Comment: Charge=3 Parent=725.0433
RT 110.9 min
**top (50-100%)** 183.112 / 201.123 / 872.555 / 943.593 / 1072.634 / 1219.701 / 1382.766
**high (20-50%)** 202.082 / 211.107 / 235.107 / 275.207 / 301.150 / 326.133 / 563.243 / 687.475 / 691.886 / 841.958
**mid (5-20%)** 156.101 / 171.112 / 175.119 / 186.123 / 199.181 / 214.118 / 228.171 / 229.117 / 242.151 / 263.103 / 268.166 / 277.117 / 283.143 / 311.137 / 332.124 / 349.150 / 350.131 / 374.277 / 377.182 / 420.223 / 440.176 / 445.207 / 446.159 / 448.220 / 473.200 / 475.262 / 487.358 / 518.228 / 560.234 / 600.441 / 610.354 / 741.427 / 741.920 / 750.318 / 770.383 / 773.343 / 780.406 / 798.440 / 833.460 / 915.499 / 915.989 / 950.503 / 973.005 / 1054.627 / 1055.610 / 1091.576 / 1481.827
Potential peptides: {"EVDFSNVYFEAGQSLLVKK": 0.99}
PTMs: none
Precursor mass error: -1.0 ppm
Explained intensity: 78%
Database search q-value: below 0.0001
Protein's organism: Bacillus atrophaeus
Order not fixed by the main ion series: E1-V2, G12-Q13
Assigned peaks: 201.12 [a2] | 1219.70 [y11] | 1382.77 [y12] | 943.59 [y9] | 1072.63 [y10] | 872.56 [y8] | 235.11 [int FS] | 841.96 [y15++] | 326.13 [b3-H2O] | 691.89 [y12++] | 202.08 [int SN] | 211.11 [b2-H2O] | 301.15 [int SNV] | 275.21 [y2] | 687.48 [y6] | 283.14 [int YF-CO] | 798.44 [y14++] | 263.10 [int DF] | 610.35 [y11++] | 374.28 [y3] | 487.36 [y4] | 973.01 [y17++] | 186.12 [int NV-CO] | 773.34 [b7-H2O] | 229.12 [b2] | 741.43 [y13++] | 915.50 [y16++] | 473.20 [b4-H2O] | 560.23 [b5-H2O] | 214.12 [int NV] | 311.14 [int YF] | 277.12 [int FE] | 377.18 [int NVY] | 600.44 [y5] | 1054.63 [y10-H2O] | 349.15 [int FSN] | 1055.61 [y10-NH3] | 1481.83 [y13] | 228.17 [int VK] | 448.22 [int FSNV]

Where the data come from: This one is from Bacillus atrophaeus ATCC 9372. Experimental condition: strain: ATCC 9372; material: spores; extract: SDS-PAGE single band, trypsin digest. Proteins were cut into peptides with trypsin. The spectra were recorded on Q Exactive HF.